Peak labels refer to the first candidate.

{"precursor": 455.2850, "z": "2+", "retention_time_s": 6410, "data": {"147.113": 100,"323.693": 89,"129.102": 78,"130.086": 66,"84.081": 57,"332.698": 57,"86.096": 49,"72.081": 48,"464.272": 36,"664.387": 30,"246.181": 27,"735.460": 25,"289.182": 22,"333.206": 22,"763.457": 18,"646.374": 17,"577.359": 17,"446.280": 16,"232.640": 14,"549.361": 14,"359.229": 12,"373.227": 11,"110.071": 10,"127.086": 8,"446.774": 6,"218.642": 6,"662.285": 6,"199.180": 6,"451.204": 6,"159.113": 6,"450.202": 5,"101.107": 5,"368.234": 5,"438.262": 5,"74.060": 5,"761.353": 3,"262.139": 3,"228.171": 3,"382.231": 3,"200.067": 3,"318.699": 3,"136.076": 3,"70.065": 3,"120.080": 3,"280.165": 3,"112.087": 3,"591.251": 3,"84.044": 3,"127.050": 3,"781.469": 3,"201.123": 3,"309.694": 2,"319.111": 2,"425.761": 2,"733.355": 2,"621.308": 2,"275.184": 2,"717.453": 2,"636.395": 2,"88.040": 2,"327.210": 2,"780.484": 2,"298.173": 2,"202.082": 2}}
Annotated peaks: 72.081: immonium V, 84.081: immonium K-NH3, 86.096: immonium L/I, 101.107: immonium K, 110.071: immonium H, 112.087: immonium R-NH3, 129.102: y1-H2O+, 130.086: y1-NH3+, 147.113: y1+, 201.123: int(LS), 228.171: y2-H2O+, 246.181: y2+, 289.182: b4++, 323.693: b5-H2O++, 327.210: b2+, 332.698: b5++, 373.227: b6-H2O++, 382.231: b6++, 446.280: precursor-H2O++, 446.774: precursor-NH3++, 464.272: b3+, 549.361: a4+, 577.359: b4+, 636.395: a5+, 646.374: b5-H2O+, 664.387: b5+, 735.460: a6+, 763.457: b6+
Leading candidate: (+57.02)-RLHLSVK
Match confidence: 40%
Lower-ranked matches: RLH(+57.02)LSVK (confidence 5%)
Positional isomers that this scan does not fully resolve.
Precursor neutral mass: 908.555 Da

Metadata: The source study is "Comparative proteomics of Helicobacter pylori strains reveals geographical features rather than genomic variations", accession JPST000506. Sample conditions: organism: Helicobacter pylori. The digestion used trypsin.